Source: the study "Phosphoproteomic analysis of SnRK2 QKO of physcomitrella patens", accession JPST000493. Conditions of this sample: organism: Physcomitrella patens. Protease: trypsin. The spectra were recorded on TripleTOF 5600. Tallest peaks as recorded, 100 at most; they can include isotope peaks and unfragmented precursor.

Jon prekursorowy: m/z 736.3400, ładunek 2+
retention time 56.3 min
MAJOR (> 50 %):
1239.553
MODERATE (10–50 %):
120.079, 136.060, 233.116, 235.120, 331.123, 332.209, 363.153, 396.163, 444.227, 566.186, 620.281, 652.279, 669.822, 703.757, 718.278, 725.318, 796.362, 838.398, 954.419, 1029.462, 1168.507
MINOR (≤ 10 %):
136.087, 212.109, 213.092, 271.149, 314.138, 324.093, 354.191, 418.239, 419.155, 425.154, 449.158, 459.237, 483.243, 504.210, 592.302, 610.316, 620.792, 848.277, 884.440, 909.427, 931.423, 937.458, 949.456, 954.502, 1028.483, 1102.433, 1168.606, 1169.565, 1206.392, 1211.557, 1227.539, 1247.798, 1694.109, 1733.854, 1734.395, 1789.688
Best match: SDQLPHFEVDAVD
Conf.: 0.99
Chemical formula: C64H94N16O24 | Bond coverage: 7 of 12 | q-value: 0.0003 | Measured neutral mass: 1470.665 Da
Peak annotations:
233.116	y2
931.423	y8
1028.483	y9
331.123	b3
954.419	b8
1168.507	b10
1239.553	b11
620.281	b11(2+)
669.822	b12(2+)
1211.557	a11
725.318	int(PHFEVD)
120.079	imm. F